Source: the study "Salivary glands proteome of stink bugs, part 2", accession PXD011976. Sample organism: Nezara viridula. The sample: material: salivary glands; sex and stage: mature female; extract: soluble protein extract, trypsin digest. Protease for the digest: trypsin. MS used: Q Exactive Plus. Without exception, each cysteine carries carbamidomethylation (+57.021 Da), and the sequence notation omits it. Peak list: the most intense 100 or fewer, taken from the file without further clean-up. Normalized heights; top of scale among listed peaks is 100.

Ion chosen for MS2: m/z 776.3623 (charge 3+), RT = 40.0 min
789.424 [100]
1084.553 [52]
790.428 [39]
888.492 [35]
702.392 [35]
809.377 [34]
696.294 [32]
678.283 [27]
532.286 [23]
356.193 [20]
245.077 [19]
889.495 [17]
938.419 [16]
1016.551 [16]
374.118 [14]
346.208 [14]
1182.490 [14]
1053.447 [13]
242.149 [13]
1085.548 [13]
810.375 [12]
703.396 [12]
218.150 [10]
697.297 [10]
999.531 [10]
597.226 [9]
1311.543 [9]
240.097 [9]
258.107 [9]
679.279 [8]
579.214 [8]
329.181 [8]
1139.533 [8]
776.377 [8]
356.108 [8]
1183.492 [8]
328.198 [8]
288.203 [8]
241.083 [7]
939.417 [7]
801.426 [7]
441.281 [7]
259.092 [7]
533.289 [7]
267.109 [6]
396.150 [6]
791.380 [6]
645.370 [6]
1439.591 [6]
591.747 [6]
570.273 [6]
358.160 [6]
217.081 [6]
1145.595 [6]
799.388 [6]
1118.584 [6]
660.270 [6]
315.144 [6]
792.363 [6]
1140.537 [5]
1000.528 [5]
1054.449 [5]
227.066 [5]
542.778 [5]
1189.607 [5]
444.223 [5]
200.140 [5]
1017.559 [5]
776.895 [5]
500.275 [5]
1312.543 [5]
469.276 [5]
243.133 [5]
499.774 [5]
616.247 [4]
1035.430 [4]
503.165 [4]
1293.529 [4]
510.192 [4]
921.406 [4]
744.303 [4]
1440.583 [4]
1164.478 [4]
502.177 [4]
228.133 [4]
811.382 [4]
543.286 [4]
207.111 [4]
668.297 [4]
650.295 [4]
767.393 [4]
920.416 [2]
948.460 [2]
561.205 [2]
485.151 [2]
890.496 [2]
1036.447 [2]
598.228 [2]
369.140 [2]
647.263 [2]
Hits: {"EHENSVIEDEEQVSGLWQAK": 0.99}
Mods: none; Elemental formula: C99H151N27O38; Theoretical neutral mass: 2326.0713 Da; Share of listed intensity explained: 75%; Source protein: 26S proteasome non-ATPase regulatory subunit 6 (NEZAVI_LOCUS14750, A0A9P0MTT0); Organism: Nezara viridula; Measured neutral mass: 2326.065 Da; Order not shown by the fragments: E1-H2, A19-K20
Peak annotations: 200.140 y2-H2O; 217.081 int(ED-CO); 218.150 y2; 227.066 int(ED-H2O); 228.133 int(QV); 240.097 int(EQ-H2O); 241.083 int(EE-H2O); 243.133 int(IE); 245.077 int(ED); 258.107 int(EQ); 259.092 int(EE); 267.109 b2; 315.144 int(WQ); 328.198 y3-H2O; 329.181 y3-NH3; 346.208 y3; 356.108 int(EDE-H2O); 358.160 int(IED); 374.118 int(EDE); 396.150 b3; 444.223 int(SGLW); 499.774 y9-H2O++; 500.275 y9-H2O++ isotope; 502.177 int(DEEQ); 510.192 b4; 532.286 y4; 533.289 y4 isotope; 579.214 b5-H2O; 591.747 b10++; 597.226 b5; 598.228 b5 isotope; 645.370 y5; 647.263 b11-H2O++; 668.297 a6; 678.283 b6-H2O; 696.294 b6; 697.297 b6 isotope; 702.392 y6; 703.396 y6 isotope; 789.424 y7; 790.428 y7 isotope; 809.377 b7; 810.375 b7 isotope; 811.382 b7 2nd isotope; 888.492 y8; 889.495 y8 isotope; 890.496 y8 2nd isotope; 920.416 b8-H2O; 938.419 b8; 939.417 b8 isotope; 999.531 y9-NH3; 1000.528 y9-NH3 isotope; 1016.551 y9; 1017.559 y9 isotope; 1035.430 b9-H2O; 1053.447 b9; 1054.449 b9 isotope; 1145.595 y10; 1164.478 b10-H2O; 1182.490 b10; 1183.492 b10 isotope; 1293.529 b11-H2O; 1311.543 b11; 1312.543 b11 isotope; 1439.591 b12; 1440.583 b12 isotope